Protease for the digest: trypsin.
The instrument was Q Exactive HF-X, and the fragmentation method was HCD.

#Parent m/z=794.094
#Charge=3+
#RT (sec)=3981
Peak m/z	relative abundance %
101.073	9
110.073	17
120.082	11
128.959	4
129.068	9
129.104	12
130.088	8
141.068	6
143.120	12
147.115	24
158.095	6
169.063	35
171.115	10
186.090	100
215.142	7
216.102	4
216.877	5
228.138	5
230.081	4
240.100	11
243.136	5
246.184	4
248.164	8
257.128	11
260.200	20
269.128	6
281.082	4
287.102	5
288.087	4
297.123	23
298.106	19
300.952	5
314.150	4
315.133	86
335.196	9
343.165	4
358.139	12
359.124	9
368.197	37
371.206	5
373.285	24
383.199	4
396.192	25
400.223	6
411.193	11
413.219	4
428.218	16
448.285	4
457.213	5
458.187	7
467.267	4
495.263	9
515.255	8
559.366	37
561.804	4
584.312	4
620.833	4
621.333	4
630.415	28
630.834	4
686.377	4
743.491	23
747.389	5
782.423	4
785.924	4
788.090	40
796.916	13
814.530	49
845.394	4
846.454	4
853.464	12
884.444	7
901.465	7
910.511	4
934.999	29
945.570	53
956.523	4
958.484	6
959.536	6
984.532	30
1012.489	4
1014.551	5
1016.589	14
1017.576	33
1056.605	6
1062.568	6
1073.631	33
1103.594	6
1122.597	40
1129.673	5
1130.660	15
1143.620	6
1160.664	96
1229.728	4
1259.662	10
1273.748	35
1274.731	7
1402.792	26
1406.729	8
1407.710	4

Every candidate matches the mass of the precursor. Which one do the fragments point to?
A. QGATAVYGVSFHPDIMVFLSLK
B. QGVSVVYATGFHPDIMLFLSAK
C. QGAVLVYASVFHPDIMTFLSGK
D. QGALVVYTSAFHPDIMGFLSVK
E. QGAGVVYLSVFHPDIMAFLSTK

Option E.

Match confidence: 99%
Ions assigned:
m/z 186.090: b2
m/z 1122.597: y10
m/z 788.090: p-18^3
m/z 169.063: b2-17
m/z 984.532: y17^2
m/z 934.999: y16^2
m/z 396.192: b5-17
m/z 147.115: y1
m/z 297.123: b4-17
m/z 110.073: H immonium
m/z 796.916: y14^2
m/z 129.104: y1-18
m/z 853.464: y15^2
m/z 240.100: b3-17
m/z 120.082: F immonium
m/z 257.128: b3
m/z 1259.662: y11
m/z 335.196: y3
m/z 495.263: b6-17
m/z 101.073: a1
m/z 1406.729: y12
m/z 130.088: y1-17
m/z 248.164: y2
m/z 158.095: a2
m/z 1062.568: y19^2
m/z 1103.594: b11-18
m/z 958.484: b18-17^2
m/z 228.138: int. AGV
m/z 910.511: y8
m/z 621.333: y11-18^2
m/z 448.285: y4
m/z 956.523: b10-18
m/z 620.833: b12-18^2
m/z 561.804: y10^2
m/z 314.150: b4
m/z 413.219: b5